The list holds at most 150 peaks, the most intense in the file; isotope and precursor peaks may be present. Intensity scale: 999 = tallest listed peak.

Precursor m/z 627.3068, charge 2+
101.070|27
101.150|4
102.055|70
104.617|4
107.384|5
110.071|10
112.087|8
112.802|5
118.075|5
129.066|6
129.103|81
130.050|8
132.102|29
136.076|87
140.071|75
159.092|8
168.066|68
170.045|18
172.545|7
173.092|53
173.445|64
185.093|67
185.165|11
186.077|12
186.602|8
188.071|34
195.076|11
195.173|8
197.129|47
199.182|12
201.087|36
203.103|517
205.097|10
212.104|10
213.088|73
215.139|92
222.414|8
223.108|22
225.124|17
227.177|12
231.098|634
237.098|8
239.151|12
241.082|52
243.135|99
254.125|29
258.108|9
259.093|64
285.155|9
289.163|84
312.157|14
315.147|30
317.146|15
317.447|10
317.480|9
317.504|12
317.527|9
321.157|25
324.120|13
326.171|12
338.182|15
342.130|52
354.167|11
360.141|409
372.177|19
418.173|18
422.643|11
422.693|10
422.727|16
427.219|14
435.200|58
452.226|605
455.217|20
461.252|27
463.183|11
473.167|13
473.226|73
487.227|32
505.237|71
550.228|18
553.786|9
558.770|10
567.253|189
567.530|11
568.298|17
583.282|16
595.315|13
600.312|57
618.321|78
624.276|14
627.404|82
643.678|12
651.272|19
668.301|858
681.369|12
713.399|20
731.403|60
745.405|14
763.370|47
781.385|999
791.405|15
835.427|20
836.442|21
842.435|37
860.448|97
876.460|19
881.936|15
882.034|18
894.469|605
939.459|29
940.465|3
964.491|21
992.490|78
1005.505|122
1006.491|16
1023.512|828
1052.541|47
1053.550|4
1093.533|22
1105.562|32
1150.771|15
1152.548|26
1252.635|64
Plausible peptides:
#1 TEELLTDNRY - confident, 99%
Explained intensity: 76%; Bond coverage: 8 of 9; Neutral mass: 1252.599 Da; Stretches of unproven order: R9-Y10
Peaks accounted for: 102.055 is immonium E, 112.087 is immonium R-NH3, 136.076 is immonium Y, 197.129 is internal LT-H2O, 199.182 is internal LL-CO, 203.103 is a2, 213.088 is b2-H2O, 215.139 is internal LT, 225.124 is internal EL-H2O, 227.177 is internal LL, 231.098 is b2, 241.082 is internal EE-H2O, 243.135 is internal EL, 259.093 is internal EE, 321.157 is y2-NH3, 338.182 is y2, 342.130 is b3-H2O, 354.167 is internal EEL-H2O, 360.141 is b3, 372.177 is internal EEL, 435.200 is y3-NH3, 452.226 is y3, 455.217 is b4-H2O, 473.226 is b4, 487.227 is internal TDNR, 550.228 is y4-NH3, 567.253 is y4, 568.298 is b5-H2O, 651.272 is y5-NH3, 668.301 is y5, 763.370 is y6-H2O, 781.385 is y6, 876.460 is y7-H2O, 894.469 is y7, 1005.505 is y8-H2O, 1006.491 is y8-NH3, 1023.512 is y8, 1152.548 is y9

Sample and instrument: Sample species: Homo sapiens. The peptides went into the measurement without being digested by a protease. Recorded on Orbitrap Fusion.